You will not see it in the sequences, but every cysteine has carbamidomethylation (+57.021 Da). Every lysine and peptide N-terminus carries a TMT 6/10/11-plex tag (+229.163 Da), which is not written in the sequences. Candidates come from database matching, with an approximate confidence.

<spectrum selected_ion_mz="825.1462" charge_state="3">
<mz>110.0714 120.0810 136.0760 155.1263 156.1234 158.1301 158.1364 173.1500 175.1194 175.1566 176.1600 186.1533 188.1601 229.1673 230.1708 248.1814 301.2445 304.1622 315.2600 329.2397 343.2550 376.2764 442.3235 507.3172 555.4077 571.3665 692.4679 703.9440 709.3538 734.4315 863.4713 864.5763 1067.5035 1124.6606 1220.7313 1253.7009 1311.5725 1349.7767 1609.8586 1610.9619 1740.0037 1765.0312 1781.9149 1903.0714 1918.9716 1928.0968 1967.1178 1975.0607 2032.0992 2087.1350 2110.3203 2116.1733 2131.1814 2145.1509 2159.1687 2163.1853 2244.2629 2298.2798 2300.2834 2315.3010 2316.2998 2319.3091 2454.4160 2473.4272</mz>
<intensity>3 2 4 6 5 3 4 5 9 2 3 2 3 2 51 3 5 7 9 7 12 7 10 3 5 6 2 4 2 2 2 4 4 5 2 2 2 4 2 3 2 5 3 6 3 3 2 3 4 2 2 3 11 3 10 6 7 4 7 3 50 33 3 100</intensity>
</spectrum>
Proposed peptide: IVEYEKEMEKMK (near certain)
Calculated mass: 2472.4143 Da
Precursor error: +1.0 ppm
Matched intensity: 51%
From protein: ATP synthase peripheral stalk subunit d, mitochondrial (ATP5PD, O75947)
Location: 112-123
Stretches of unproven order: M8-E9
Identified fragments: Y immonium (136.0760), whole tag (230.1708), a1 (315.2600), b1 (343.2550), y1 (376.2764), b2 (442.3235), y2 (507.3172), b3 (571.3665), b4 (734.4315), b5 (863.4713), y3 (864.5763), y5 (1124.6606), b6 (1220.7313), y6 (1253.7009), b7 (1349.7767), b9 (1609.8586), y7 (1610.9619), y8 (1740.0037), y9 (1903.0714), b10 (1967.1178), y10 (2032.0992), y11 (2131.1814), p (2473.4272)

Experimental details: The sample was sourced from Homo sapiens. Digestion was done with trypsin. For these measurements the instrument was Q Exactive HF-X. Multiply charged fragments may be listed at their singly charged m/z, since the data were charge-deconvoluted.